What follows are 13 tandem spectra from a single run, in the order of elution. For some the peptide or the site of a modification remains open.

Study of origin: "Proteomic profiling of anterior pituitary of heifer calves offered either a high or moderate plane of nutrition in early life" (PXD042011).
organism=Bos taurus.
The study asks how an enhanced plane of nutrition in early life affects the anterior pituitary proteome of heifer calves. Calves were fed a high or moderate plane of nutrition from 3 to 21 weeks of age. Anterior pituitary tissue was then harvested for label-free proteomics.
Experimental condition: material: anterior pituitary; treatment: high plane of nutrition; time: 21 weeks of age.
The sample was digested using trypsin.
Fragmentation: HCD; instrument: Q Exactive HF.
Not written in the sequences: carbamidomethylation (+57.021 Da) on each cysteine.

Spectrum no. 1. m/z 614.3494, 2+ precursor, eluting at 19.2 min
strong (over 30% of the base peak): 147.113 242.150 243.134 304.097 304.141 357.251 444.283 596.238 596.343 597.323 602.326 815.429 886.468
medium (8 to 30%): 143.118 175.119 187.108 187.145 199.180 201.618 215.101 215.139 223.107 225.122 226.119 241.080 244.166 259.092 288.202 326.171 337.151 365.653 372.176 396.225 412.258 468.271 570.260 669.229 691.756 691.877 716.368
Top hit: GALVAVNPSDRK with an M+1 precursor (99%)
Theoretical neutral mass: 1225.6779 Da | Bond coverage: 6 of 11
Marked peaks: y1 (147.113), y5 (602.326), y6 (716.368), y7 (815.429), y8 (886.468), b3 (242.150), b5 (412.258)

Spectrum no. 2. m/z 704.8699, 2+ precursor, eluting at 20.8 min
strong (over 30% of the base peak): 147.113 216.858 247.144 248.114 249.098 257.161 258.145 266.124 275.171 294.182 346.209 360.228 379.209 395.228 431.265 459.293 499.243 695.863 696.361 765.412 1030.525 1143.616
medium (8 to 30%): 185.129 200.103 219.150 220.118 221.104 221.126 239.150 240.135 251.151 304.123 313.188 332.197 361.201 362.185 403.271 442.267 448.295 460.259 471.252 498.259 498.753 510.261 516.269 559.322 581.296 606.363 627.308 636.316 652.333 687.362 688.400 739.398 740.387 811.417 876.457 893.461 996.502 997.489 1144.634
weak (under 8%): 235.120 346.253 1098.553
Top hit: QHLHQLAADTFK (99%)
Theoretical neutral mass: 1407.7259 Da | Precursor mass error: -0.5 ppm | Bond coverage: 10 of 11
Marked peaks: y1 (147.113), y2 (294.182), y3 (395.228), y4 (510.261), y5 (581.296), y6 (652.333), y7 (765.412), y8 (893.461), y9 (1030.525), y10 (1143.616), b2 (266.124), b3 (379.209), b4 (516.269), y8-NH3 (876.457), b2-H2O (248.114), b2-NH3 (249.098), b3-H2O (361.201), b3-NH3 (362.185), b4-H2O (498.259), b4-NH3 (499.243), b5-NH3 (627.308), b6-H2O (739.398), b6-NH3 (740.387), b7-NH3 (811.417), b9-H2O (996.502), b9-NH3 (997.489), b9-H2O²⁺ (498.753), p-H2O²⁺ (695.863), p-NH3²⁺ (696.361), int. LA (185.129), int. HL (251.151), int. QLA (313.188)

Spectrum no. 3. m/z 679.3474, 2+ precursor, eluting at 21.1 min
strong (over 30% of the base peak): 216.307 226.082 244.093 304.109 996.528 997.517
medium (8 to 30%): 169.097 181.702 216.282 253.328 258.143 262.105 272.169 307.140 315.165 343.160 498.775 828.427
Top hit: SSSVPASQNNLRP with an M+1 precursor (90%)
Theoretical neutral mass: 1355.6793 Da | Bond coverage: 4 of 12
Marked peaks: y2 (272.169), y7 (828.427), y9 (996.528), b3 (262.105), b3-H2O (244.093), b4-H2O (343.160)

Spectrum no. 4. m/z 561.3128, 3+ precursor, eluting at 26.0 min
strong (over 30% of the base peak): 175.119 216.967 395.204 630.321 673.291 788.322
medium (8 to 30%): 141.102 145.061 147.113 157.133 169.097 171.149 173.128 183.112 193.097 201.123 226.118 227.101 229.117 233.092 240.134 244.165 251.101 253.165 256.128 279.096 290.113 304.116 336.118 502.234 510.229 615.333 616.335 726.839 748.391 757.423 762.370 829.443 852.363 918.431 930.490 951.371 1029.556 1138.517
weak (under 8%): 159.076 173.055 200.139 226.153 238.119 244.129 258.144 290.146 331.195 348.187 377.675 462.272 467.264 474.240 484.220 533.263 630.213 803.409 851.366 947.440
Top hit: PASLAAAAVTAKPGGAGGSK (90%)
Theoretical neutral mass: 1680.9159 Da | Precursor mass error: +0.4 ppm | Bond coverage: 9 of 19
Marked peaks: y1 (147.113), y4 (348.187), y7 (533.263), y8 (630.321), y10 (829.443), y11 (930.490), y12 (1029.556), y18²⁺ (757.423), b2 (169.097), b3 (256.128), b3-H2O (238.119), a2 (141.102)

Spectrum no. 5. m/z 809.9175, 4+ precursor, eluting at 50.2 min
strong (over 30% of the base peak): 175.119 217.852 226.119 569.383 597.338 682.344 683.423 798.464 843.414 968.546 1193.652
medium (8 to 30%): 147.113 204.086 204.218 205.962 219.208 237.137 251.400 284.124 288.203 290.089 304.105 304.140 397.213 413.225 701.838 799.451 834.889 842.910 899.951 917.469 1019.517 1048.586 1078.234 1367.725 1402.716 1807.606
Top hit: QRQPPGVQQ[Deamidated]SHSAPGEIASSPQGLDNPALLR (35%) / QRQPPGVQ[Deamidated]QSHSAPGEIASSPQGLDNPALLR (35%) / QRQ[Deamidated]PPGVQQSHSAPGEIASSPQGLDNPALLR (5%)
Marked peaks (best match): y1 (175.119), y2 (288.203), y5 (569.383), y6 (683.423), y9 (968.546), y11 (1193.652), y11²⁺ (597.338), y13 (1367.725), b3 (413.225), b13²⁺ (701.838), b16²⁺ (843.414), b17²⁺ (899.951), b16-NH3²⁺ (834.889), int. QP (226.119), int. PGE (284.124)

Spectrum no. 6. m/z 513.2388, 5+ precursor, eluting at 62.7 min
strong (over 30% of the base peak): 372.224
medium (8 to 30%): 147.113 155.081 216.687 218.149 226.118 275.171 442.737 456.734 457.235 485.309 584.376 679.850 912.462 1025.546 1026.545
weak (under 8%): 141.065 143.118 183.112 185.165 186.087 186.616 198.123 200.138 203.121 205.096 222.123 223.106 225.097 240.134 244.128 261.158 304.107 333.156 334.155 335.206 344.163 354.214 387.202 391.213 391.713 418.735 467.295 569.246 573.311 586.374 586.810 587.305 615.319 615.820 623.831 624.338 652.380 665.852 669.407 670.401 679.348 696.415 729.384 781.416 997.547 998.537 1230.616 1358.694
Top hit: DFFTEQN[Deamidated]LSYSEEPIM[Oxidation]EIPGAK (55%) / DFFTEQ[Deamidated]NLSYSEEPIM[Oxidation]EIPGAK (20%) / DFFTEQNLSYSEEPIM[Oxidation]EIPGAK with an M+1 precursor (10%) / DFFTEQNLSYSEEP[Oxidation]IMEIPGAK with an M+1 precursor (5%)
Marked peaks (best match): y1 (147.113), y2 (218.149), y3 (275.171), y4 (372.224), y4²⁺ (186.616), y5 (485.309), y2-H2O (200.138), y4-H2O (354.214), int. PGA (226.118)

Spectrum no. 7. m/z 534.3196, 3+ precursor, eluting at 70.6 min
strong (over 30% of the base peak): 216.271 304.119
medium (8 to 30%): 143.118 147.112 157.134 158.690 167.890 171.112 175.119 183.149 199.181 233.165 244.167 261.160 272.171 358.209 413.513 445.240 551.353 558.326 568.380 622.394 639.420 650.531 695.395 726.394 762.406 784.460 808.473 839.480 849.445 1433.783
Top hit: KVILNALSGFISNPK (99%)
Theoretical neutral mass: 1599.9348 Da | Precursor mass error: +1.3 ppm | Bond coverage: 9 of 14
Marked peaks: y1 (147.112), y2 (244.167), y3 (358.209), y4 (445.240), y5 (558.326), y7 (762.406), y8 (849.445), b5 (568.380), b6 (639.420), b5-NH3 (551.353), b6-NH3 (622.394)

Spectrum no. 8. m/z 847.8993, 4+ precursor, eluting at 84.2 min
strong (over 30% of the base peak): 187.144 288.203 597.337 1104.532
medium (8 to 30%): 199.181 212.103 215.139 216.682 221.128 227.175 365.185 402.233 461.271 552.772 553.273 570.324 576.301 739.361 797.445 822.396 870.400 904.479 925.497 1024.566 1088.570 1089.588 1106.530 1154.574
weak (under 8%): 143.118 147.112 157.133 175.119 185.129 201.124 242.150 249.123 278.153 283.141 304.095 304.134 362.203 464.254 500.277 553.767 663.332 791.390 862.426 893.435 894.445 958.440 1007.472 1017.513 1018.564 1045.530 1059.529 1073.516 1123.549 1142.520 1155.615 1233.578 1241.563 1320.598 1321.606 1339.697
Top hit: TFPNHYSIVTGLYEESHGIVANSMYDVNTK with an M+2 precursor (40%) / TFPN[Deamidated]HYSIVTGLYEESHGIVANSMYDVNTK with an M+1 precursor (30%) / TFPNHYSIVTGLYEESHGIVAN[Deamidated]SMYDVNTK with an M+1 precursor (15%)
Marked peaks (best match): y1 (147.112), y3 (362.203), y4 (461.271), y5 (576.301), y6 (739.361), y7 (870.400), y10 (1142.520), b2 (249.123), b9 (1059.529), b19²⁺ (1073.516), a2 (221.128)

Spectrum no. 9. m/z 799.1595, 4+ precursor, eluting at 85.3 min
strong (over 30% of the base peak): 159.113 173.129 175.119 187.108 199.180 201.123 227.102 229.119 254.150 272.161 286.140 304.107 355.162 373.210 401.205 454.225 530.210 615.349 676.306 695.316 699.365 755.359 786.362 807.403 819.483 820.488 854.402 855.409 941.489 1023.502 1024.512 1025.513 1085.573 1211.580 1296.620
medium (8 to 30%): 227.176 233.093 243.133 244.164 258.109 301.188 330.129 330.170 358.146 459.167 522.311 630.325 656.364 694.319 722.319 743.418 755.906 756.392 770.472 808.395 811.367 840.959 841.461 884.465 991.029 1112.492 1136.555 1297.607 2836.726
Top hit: ASLEPGAEPEMVVNSGLISPEGLAIDHFRR with an M+2 precursor (90%)
Theoretical neutral mass: 3190.6081 Da | Bond coverage: 12 of 29
Marked peaks: y1 (175.119), y4 (615.349), y12²⁺ (699.365), y13²⁺ (755.906), y15²⁺ (840.959), y16²⁺ (884.465), y17²⁺ (941.489), y18²⁺ (991.029), b3 (272.161), b4 (401.205), b8 (755.359), b11 (1112.492), b12 (1211.580), b3-H2O (254.150), a3 (244.164), a4 (373.210), int. GAE (258.109), int. EPGA (355.162), y15²⁺ isotope (841.461)

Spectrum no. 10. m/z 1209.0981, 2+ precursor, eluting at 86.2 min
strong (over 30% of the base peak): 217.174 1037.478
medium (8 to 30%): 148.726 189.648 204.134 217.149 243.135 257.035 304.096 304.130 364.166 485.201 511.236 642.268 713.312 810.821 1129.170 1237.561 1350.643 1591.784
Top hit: LEVPTDGNAGLLAEPQVAMFCGK (90%)
Theoretical neutral mass: 2416.1767 Da | Precursor mass error: +2.1 ppm | Bond coverage: 10 of 22
Marked peaks: y2 (204.134), y3 (364.166), y4 (511.236), y5 (642.268), y6 (713.312), y9 (1037.478), y11 (1237.561), y12 (1350.643), y15 (1591.784), b2 (243.135)

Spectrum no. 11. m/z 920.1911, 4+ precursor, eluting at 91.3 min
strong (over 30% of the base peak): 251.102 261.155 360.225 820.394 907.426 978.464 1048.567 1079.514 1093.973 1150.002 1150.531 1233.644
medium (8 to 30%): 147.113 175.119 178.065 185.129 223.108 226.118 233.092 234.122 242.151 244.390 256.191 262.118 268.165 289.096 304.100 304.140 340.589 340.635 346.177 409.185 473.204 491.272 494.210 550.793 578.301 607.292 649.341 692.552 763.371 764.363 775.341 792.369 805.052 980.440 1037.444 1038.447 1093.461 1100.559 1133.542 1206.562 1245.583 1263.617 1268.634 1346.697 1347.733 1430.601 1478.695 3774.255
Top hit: CQFGLAQ[Deamidated]ECLHHAQDYGGLLLLATASGNASMVNK with an M+2 precursor (35%) / CQFGLAQECLHHAQ[Deamidated]DYGGLLLLATASGNASMVNK with an M+2 precursor (35%) / CQFGLAQECLHHAQDYGGLLLLATASGNASMVNK with an M+3 precursor (20%)
Marked peaks (best match): y1 (147.113), y2 (261.155), y3 (360.225), y4 (491.272), y5 (578.301), y6 (649.341), y7 (763.371), y8 (820.394), y9 (907.426), y10 (978.464), y11 (1079.514), y12 (1150.531), y13 (1263.617), b2 (289.096), b18²⁺ (1037.444), b19²⁺ (1093.973), b21³⁺ (805.052), y12-NH3 (1133.542), int. LA (185.129), int. GLA (242.151)

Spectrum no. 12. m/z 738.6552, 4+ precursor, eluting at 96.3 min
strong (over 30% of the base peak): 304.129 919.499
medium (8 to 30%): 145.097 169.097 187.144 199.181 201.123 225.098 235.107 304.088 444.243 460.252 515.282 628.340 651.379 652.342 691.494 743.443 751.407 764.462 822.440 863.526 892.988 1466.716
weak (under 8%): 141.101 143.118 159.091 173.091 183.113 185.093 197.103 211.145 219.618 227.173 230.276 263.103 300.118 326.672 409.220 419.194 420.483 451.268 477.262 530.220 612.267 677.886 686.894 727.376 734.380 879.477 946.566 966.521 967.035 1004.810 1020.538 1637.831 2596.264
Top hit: LLSHSLLVTLASHLPSDFTPAVHASLD[Dehydrated]K (50%) / LLSHSLLVTLASHLPSDFTPAVHAS[Dehydrated]LDK (35%)
Marked peaks (best match): y4 (444.243), y5 (515.282), y6 (652.342), y6²⁺ (326.672), y7 (751.407), y8 (822.440), y9 (919.499), y9²⁺ (460.252), y10 (1020.538), y14 (1466.716), b2 (227.173), b4 (451.268), b6 (651.379), b7 (764.462), b8 (863.526), b13²⁺ (686.894), b14²⁺ (743.443), b17²⁺ (892.988), b18²⁺ (966.521), y7-NH3 (734.380), b9-H2O (946.566), b13-H2O²⁺ (677.886), a2 (199.181), int. PA-CO (141.101), int. PA (169.097), int. LS-H2O (183.113), int. PS (185.093), int. SH-CO (197.103), int. LS (201.123), int. LP (211.145), int. SH (225.098), int. DF-CO (235.107), int. DF (263.103), int. PSD (300.118), int. LASH (409.220)

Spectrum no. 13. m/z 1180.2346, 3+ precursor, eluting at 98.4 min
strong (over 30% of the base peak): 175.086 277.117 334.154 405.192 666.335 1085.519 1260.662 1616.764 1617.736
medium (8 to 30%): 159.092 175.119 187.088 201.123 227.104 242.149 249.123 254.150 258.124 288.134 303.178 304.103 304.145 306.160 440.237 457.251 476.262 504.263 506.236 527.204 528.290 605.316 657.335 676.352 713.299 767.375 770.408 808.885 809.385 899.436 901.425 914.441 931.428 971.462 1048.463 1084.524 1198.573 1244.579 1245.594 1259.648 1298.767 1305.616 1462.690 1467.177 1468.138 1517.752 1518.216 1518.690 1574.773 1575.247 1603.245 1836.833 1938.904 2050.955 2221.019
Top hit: FWAVTAENEPTAGLLTGYPFQCLGFTPEHQR with an M+1 precursor (98%)
Theoretical neutral mass: 3536.6823 Da | Bond coverage: 17 of 30
Marked peaks: y1 (175.119), y2 (303.178), y3 (440.237), y5 (666.335), y6 (767.375), y7 (914.441), y8 (971.462), y10 (1244.579), y13 (1616.764), y13²⁺ (808.885), y15 (1836.833), y17 (2050.955), y22²⁺ (1245.594), y26²⁺ (1467.177), y27²⁺ (1517.752), b2 (334.154), b3 (405.192), b4 (504.263), b5 (605.316), b6 (676.352), b9 (1048.463), b8-H2O (901.425), a2 (306.160), a4 (476.262), int. VT (201.123), int. EP (227.104), int. AGL (242.149), int. FT (249.123), int. WA (258.124), Imm-W (159.092), y13²⁺ isotope (809.385)